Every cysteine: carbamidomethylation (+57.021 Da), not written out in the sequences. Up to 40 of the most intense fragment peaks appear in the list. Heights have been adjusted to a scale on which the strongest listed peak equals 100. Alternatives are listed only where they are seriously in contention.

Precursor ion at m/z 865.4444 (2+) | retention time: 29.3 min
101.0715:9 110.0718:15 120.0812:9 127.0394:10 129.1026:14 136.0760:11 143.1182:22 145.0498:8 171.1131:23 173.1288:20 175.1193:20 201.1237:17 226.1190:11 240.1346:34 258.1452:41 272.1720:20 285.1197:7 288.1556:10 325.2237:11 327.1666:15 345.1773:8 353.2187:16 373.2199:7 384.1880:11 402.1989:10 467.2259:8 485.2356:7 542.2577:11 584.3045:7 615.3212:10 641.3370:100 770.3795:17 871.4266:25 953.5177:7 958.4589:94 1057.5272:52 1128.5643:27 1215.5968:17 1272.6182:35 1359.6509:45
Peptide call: GISISGSAVSTEPGNTPR
Estimated probability: 0.99
Error: +5.8 ppm | Intensity explained: 79% | Backbone bonds with an ion: 14 of 17 | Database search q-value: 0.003 | Neutral mass: 1728.874 Da | Residues the ladder does not order: G1-I2, P13-N15
What each peak is: 641.34 = y6; 958.46 = y9; 1057.53 = y10; 1359.65 = y14; 258.15 = b3; 1272.62 = y13; 240.13 = b3-H2O; 1128.56 = y11; 871.43 = y8; 171.11 = b2; 143.12 = a2; 175.12 = y1; 173.13 = int IS-CO; 272.17 = y2; 201.12 = int IS; 1215.60 = y12; 770.38 = y7; 353.22 = b4-H2O; 288.16 = int SIS; 467.23 = int PGNTP; 345.18 = int SISG; 373.22 = y3; 584.30 = b7-H2O

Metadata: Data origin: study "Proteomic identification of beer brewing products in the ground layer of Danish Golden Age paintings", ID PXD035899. Recorded for this sample: material: painting ground layer (canvas). The protease here was trypsin. The instrument was Q Exactive HF, and the fragmentation method was HCD.